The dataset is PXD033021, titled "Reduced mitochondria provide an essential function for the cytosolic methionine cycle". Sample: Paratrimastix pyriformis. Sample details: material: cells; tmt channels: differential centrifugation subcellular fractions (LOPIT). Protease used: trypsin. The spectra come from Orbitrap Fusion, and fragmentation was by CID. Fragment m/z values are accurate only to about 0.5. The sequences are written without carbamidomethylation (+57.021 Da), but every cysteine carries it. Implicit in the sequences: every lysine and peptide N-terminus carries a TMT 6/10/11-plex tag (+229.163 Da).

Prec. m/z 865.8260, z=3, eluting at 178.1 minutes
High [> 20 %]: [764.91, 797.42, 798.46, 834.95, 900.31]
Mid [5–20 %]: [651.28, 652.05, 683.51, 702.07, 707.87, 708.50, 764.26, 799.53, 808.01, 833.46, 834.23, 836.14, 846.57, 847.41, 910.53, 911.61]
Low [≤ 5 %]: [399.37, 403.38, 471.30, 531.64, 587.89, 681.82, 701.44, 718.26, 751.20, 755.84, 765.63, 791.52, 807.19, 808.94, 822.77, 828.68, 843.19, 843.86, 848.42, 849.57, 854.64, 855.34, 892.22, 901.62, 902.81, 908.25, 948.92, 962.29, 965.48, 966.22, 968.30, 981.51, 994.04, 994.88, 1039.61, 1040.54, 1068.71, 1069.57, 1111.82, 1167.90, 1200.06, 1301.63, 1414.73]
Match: LQVIYPDADGLLSALPPDLLSR (probable, 90%)
PTMs: only the fixed ones
Formula: C116[13C]4H196N27[15N]O35
Residues the ladder does not order: L1-I4, P6-G10, P16-R22
Matched peaks:
399.37  y7^2+
651.28  b10^2+
683.51  b4
707.87  b11^2+
764.91  b12^2+
797.42  y7
798.46  y7 isotope
808.01  b13^2+
834.95  b14-H2O^2+
846.57  b5
847.41  b5 isotope
900.31  b15^2+
910.53  y8
981.51  y9
1068.71  y10
1301.63  b10
1414.73  b11